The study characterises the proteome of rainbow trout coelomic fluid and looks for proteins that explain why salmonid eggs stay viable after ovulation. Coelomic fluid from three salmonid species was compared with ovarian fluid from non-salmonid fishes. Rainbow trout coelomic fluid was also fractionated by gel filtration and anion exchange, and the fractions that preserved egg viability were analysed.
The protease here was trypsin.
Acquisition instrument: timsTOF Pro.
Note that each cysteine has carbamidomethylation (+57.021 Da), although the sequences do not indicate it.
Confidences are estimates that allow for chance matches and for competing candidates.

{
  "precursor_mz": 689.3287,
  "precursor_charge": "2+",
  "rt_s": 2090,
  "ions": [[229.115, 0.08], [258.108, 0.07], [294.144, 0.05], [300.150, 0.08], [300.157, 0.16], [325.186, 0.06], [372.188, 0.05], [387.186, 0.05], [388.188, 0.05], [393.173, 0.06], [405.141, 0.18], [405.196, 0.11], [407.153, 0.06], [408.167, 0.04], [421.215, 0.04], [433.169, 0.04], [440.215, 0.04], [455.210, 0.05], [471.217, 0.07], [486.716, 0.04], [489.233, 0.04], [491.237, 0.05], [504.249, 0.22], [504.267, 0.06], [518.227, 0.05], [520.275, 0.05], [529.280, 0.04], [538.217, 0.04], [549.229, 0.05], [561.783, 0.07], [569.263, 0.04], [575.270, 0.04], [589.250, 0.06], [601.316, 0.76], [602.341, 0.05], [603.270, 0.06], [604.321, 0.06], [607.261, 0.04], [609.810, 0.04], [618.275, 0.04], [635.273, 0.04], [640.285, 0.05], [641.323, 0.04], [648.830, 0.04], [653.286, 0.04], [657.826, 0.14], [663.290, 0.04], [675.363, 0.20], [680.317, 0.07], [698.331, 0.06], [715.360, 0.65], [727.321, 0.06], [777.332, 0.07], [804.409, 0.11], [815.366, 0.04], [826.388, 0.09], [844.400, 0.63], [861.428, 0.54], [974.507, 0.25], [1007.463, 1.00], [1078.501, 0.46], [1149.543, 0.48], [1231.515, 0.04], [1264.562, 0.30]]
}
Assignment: IDAAYENPVEEK, secure
Mods: none
Calculated mass: 1376.6460 Da
Precursor error: -2.3 ppm
Explained intensity: 60%
Cleavages seen: 9 of 11
Fragment matches: b2 at 229.115, b3 at 300.157, y3-H2O at 387.186, y3 at 405.196, int. YEN at 407.153, int. ENPV at 440.215, int. PVEE at 455.210, y4 at 504.267, y10 2+ at 575.270, y5 at 601.316, b6 at 663.290, precursor-H2O 2+ at 680.317, y6-NH3 at 698.331, y6 at 715.360, b7 at 777.332, y7-H2O at 826.388, y7 at 844.400, y8 at 1007.463, y9 at 1078.501, y10 at 1149.543, y11 at 1264.562
Another precursor seems to contribute: AADM(+15.99)LGEGLTGEAK (2+), giving b3 at 258.108, b4 at 405.141, b5 at 518.227, y7 at 675.363, y8 at 804.409, y9 at 861.428, y10 at 974.507